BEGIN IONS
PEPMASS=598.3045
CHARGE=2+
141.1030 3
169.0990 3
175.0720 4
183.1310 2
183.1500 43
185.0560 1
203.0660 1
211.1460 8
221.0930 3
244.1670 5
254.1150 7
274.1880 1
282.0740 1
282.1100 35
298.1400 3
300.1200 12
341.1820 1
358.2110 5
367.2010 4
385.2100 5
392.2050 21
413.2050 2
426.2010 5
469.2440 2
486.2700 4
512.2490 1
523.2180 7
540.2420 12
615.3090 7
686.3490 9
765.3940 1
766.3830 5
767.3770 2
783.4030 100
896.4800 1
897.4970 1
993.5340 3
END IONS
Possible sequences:
#1 DSPIPAEQNPK (99%)
Modified residues: none | Molecular formula: C51H82N14O19 | Calculated mass: 1194.5881 Da | Precursor error: +5.3 ppm | Explained intensity: 91% | Backbone bonds with an ion: 8 of 10 | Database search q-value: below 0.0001 | Source protein: Anaerobic nitrite reductase AHB1 (AHB1, O24520) | Order taken from the database: D1-S2, P10-K11
Peak labels: 783.40 = y7; 183.15 = internal PI-CO; 282.11 = b3-H2O; 392.21 = y7++; 540.24 = internal PAEQN; 300.12 = b3; 686.35 = y6; 211.15 = internal PI; 615.31 = y5; 358.21 = y3; 766.38 = y7-NH3; 244.17 = y2; 426.20 = internal PAEQ; 385.21 = a4; 486.27 = y4; 175.07 = a2; 169.10 = internal PA; 993.53 = y9; 141.10 = internal PA-CO; 298.14 = internal PAE; 413.21 = b4; 469.24 = y4-NH3; 203.07 = b2; 896.48 = y8; 341.18 = y3-NH3; 765.39 = y7-H2O; 185.06 = b2-H2O

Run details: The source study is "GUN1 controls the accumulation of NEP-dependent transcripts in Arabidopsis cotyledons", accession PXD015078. Sampled organism(s): Arabidopsis thaliana. Sample details: strain: Col-0; genotype: wild type; material: seedlings (cotyledons); treatment: lincomycin; time: 6 days after sowing; extract: soluble protein fraction. Peptides were generated by digestion with trypsin. Spectra from Q Exactive.